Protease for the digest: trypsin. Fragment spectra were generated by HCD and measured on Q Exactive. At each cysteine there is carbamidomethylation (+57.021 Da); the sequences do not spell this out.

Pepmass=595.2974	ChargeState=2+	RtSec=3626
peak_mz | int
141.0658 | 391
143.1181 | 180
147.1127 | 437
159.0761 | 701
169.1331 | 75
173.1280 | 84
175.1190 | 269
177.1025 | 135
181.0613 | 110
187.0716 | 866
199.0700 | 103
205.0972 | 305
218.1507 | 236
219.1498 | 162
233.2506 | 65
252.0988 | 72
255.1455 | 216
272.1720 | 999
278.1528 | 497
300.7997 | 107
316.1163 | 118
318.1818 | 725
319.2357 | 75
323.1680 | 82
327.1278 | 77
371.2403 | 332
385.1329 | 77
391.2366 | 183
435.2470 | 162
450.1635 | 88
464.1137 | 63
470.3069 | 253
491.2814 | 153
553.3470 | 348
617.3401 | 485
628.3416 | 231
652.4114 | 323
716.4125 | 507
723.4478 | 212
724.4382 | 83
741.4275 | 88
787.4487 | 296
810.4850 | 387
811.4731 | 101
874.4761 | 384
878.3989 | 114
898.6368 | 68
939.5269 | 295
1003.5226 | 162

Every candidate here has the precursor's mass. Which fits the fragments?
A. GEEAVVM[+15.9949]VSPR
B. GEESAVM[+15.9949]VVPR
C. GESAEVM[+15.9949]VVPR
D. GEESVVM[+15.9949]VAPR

Chosen: B (GEESAVM[+15.9949]VVPR). The matched b and y ions number 6 for A, 11 for B, 8 for C and 7 for D.

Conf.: high
Assignments:
  159.0761 a2+
  175.1190 y1+
  187.0716 b2+
  255.1455 y2-NH3+
  272.1720 y2+
  316.1163 b3+
  371.2403 y3+
  385.1329 b4-H2O+
  470.3069 y4+
  553.3470 y5-CH4SO+
  617.3401 y5+
  652.4114 y6-CH4SO+
  716.4125 y6+
  723.4478 y7-CH4SO+
  787.4487 y7+
  810.4850 y8-CH4SO+
  874.4761 y8+
  939.5269 y9-CH4SO+
  1003.5226 y9+